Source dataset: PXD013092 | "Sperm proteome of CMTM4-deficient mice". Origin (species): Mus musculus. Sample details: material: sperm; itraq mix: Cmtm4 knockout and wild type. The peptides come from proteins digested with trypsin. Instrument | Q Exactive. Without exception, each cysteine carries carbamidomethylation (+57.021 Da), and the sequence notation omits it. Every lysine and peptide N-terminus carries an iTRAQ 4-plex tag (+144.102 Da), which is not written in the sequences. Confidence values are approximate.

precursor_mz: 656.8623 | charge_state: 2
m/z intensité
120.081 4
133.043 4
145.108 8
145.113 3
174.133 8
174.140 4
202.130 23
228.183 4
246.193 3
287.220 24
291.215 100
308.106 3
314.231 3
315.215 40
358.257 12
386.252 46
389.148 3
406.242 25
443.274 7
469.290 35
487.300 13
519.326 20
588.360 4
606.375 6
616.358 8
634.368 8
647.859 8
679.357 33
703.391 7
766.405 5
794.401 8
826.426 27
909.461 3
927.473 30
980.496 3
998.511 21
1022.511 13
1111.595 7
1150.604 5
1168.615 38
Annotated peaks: y1 at 291.215, y2 at 406.242, y3 at 519.326, y4 at 679.357, y5 at 826.426, y6 at 927.473, y7 at 998.511, y8 at 1111.595, b1 at 202.130, b2 at 315.215, b3 at 386.252, b4 at 487.300, b5 at 634.368, b6 at 794.401, b8 at 1022.511, y6-18 at 909.461, y7-18 at 980.496, b4-18 at 469.290, b5-18 at 616.358, a2 at 287.220, a3 at 358.257, a5 at 606.375, a6 at 766.405, prec-18^2+ at 647.859, int(FC) at 308.106, int(CLD) at 389.148, imm(F) at 120.081, imm(C(cam)) at 133.043, whole tag at 145.108
Match: GLATFCLDK, probability 0.99
Modifications: only the fixed ones
Chemical formula: C53[13C]6H97N13[15N]2O16S
Monoisotopic mass: 1311.7100 Da
Matched intensity: 86%
Backbone bonds with an ion: 8 of 8
Residues whose order the peaks leave open: none